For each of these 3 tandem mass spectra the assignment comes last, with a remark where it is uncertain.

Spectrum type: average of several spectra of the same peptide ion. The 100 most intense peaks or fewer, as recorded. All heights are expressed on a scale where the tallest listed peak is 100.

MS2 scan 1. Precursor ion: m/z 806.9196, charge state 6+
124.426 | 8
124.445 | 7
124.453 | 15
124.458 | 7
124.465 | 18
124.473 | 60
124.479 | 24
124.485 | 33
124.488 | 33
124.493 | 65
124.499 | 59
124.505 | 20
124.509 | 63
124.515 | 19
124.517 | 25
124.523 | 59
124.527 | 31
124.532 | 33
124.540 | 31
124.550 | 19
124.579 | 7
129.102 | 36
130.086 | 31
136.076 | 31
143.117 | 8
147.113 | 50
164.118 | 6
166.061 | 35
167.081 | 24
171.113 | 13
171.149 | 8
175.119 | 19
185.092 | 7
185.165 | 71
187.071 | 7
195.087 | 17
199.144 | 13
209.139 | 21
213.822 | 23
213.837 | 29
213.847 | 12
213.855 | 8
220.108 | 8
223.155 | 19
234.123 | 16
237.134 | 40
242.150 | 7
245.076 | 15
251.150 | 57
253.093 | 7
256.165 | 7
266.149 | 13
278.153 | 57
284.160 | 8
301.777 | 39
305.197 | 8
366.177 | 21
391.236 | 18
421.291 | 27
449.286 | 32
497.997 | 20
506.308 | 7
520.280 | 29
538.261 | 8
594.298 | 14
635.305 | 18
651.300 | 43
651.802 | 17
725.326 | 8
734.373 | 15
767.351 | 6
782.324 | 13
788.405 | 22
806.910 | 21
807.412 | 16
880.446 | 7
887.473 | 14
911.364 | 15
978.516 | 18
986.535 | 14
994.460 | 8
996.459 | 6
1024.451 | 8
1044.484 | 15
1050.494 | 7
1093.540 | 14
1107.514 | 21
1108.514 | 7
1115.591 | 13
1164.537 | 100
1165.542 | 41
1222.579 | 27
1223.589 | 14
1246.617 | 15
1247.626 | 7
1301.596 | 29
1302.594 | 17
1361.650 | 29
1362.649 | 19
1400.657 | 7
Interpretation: GVLLDSEEALERLFSALVN[Deamidated]YRESHQRPLVIVHGGGC[Carbamidomethyl]VVDELMK (confidence 90%)
Modifications: deamidation on N19 and carbamidomethylation on C36 | Backbone bonds with an ion: 11 of 42
Fragment annotation: a2 129.102, y1-NH3 130.086, immonium Y 136.076, y1 147.113, y2 278.153, y3 391.236, VIVH internal 449.286, y4 520.280, y5 635.305, y12++ 651.300, y12++ isotope 651.802, y6 734.373, precursor^6 806.910, y9 1050.494, y10 1107.514, y10 isotope 1108.514, y11 1164.537, y11 isotope 1165.542, y12 1301.596, y12 isotope 1302.594, y13 1400.657

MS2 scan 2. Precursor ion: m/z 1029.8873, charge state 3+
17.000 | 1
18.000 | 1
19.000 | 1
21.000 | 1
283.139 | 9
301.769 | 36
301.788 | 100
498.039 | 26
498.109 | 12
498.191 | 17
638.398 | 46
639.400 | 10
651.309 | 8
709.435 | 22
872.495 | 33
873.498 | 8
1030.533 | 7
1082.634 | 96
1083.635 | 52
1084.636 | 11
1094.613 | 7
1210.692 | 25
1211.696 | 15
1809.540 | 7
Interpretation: GTDGPVAALGLQTLSDPQGVQPIYAPAPVVR (confidence 60%)
Fragment annotation: PQG internal 283.139, y6 638.398, y6 isotope 639.400, b8-H2O 651.309, y7 709.435, y8 872.495, y8 isotope 873.498, y10 1082.634, y10 isotope 1083.635, y10 2nd isotope 1084.636, y11 1210.692, y11 isotope 1211.696

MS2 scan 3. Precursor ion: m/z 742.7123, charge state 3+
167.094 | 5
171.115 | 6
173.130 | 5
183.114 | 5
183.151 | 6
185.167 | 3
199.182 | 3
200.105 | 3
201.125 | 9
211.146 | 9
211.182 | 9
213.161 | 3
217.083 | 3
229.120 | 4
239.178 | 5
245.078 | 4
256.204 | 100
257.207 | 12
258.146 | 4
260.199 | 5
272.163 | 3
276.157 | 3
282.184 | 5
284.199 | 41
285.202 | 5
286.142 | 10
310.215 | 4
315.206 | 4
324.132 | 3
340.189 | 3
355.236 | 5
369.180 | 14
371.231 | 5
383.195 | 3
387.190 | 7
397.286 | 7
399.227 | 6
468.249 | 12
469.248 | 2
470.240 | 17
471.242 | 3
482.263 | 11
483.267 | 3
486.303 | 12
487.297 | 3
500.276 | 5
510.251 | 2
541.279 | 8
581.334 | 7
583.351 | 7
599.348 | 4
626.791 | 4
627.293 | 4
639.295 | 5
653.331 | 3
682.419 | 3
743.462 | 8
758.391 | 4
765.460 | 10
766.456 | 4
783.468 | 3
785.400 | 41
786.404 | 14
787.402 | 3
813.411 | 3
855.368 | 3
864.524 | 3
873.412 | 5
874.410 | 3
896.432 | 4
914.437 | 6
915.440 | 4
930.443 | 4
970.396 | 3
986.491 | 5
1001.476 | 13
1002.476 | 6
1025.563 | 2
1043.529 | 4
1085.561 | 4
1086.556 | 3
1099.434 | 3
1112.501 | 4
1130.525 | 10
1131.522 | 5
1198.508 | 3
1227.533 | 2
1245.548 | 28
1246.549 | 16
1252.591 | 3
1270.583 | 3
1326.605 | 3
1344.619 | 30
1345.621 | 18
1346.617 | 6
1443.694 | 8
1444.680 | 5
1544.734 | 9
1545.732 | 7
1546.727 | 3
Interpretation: GILLGEQQLADGTTMDWHLK (confidence 90%)
Modifications: none | Backbone bonds with an ion: 6 of 19
Fragment annotation: b2 171.115, a3 256.204, a3 isotope 257.207, y2 260.199, b3 284.199, b3 isotope 285.202, b4 397.286, b6 583.351, y14-H2O++ 813.411, y7 930.443

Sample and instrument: organism=Escherichia coli. Fragmentation mode: HCD.